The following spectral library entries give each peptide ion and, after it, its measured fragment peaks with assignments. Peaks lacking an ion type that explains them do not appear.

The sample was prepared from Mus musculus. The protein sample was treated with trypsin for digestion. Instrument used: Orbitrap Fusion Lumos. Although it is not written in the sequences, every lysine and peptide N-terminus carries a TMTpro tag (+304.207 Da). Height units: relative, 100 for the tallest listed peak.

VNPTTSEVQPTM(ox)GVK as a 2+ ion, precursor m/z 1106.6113
305.2137 / 54 <cleaved tag>, 376.2871 / 32 <a1>, 404.2825 / 77 <b1>, 451.3197 / 96 <y1>, 490.3289 / 24 <a2>, 518.3251 / 100 <b2>, 607.4056 / 24 <y3>, 716.4214 / 20 <b4>, 888.5473 / 89 <y6-64>, 952.5441 / 36 <y6>
1033.5463 / 23 <b7>, 1074.6053 / 20 <precursor-64^2+>, 1132.6115 / 42 <b8>, 1260.6754 / 66 <b9>
Posterior probability: 0.99